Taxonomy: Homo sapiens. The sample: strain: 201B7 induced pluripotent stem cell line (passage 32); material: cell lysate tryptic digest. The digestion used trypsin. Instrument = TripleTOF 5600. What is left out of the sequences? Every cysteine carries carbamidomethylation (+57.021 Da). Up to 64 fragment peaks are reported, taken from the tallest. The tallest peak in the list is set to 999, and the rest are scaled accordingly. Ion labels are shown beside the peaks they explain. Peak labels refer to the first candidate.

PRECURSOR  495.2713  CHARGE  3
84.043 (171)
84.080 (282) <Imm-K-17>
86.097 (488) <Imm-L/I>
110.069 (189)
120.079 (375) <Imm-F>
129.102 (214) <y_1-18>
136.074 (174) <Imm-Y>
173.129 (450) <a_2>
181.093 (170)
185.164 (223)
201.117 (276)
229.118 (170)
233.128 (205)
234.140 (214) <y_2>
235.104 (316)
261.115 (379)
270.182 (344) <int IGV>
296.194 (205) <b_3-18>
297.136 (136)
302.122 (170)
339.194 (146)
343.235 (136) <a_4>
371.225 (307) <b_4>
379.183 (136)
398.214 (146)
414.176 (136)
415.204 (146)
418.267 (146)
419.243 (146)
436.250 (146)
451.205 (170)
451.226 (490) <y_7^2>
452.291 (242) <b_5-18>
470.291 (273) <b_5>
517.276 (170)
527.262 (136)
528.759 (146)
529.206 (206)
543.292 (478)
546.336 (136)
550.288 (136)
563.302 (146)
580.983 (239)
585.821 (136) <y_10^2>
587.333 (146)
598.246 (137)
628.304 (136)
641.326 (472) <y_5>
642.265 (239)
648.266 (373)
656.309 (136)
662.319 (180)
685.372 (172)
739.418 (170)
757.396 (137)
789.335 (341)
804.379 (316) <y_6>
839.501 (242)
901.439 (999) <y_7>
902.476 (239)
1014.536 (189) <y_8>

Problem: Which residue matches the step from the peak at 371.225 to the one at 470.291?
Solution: Subtraction gives 99.066, which matches the residue mass of valine (V) (99.068).

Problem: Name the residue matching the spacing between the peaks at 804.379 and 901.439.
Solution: The match is proline (P): gap 97.060, residue mass 97.053.

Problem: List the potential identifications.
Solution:
1. SIIGVIPYFPYSK - confident, 99%

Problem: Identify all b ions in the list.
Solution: b4 and b5.